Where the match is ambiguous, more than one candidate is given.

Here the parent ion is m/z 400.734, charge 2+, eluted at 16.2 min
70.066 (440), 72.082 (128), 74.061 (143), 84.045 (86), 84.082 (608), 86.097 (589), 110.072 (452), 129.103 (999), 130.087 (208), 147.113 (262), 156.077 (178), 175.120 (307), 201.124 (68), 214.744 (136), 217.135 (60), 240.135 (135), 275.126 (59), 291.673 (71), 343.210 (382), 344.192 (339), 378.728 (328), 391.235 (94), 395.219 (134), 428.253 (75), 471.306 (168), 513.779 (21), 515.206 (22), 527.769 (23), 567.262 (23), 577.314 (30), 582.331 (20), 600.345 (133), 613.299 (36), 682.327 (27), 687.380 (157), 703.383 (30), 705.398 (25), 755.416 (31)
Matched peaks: {"175.120": "y1 +R", "343.210": "y3 +PA", "471.306": "y4 +K", "600.345": "y5 +E", "687.380": "y6 +S", "344.192": "y6^2", "201.124": "b2 +LS", "582.331": "y5-H2O", "291.673": "y5-H2O^2", "70.066": "immonium P", "84.045": "immonium E-H2O", "84.082": "immonium K-NH3", "86.097": "immonium L/I"}
Likeliest peptide: LSEKPAR
Confidence in the match: 99%
Modified residues: none | Molecular formula: C34H61N11O11 | Monoisotopic mass: 799.4552 Da | Bonds covered: 5 of 6 | Protein match: Lamina-associated polypeptide 2, isoforms alpha/zeta (Tmpo, Q61033) | Protein positions: 430-436 | Organism: Mus musculus | Neutral mass: 799.453 Da

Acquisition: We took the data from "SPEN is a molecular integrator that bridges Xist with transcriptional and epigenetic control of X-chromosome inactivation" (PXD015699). Sample: Mus musculus. Recorded for this sample: material: nuclear extract; extract: GFP-trap immunoprecipitate. Cleaved with trypsin. Mass spectrometer Q Exactive HF-X, fragmentation HCD.